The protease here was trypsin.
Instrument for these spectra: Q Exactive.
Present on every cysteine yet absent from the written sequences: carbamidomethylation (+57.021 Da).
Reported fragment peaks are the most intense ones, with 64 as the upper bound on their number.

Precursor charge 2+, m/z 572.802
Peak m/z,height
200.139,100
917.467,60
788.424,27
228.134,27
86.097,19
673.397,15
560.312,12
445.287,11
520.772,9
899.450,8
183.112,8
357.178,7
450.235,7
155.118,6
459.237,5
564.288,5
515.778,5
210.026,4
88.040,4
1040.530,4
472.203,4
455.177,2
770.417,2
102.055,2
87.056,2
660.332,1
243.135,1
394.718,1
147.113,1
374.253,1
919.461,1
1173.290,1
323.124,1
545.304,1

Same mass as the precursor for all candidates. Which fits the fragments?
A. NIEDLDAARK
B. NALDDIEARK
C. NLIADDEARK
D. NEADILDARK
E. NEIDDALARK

Option A.

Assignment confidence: almost certain, 99%
Assignments:
- Imm-L/I, 86.097
- a1, 87.056
- Imm-D, 88.040
- Imm-E, 102.055
- y1, 147.113
- a2, 200.139
- b2, 228.134
- internal IE, 243.135
- b3, 357.178
- y3, 374.253
- y7 2+, 394.718
- y4, 445.287
- y8-H2O 2+, 450.235
- b4-NH3, 455.177
- y8 2+, 459.237
- b4, 472.203
- y9 2+, 515.778
- y5, 560.312
- p-NH3 2+, 564.288
- y6, 673.397
- y7-H2O, 770.417
- y7, 788.424
- y8-H2O, 899.450
- y8, 917.467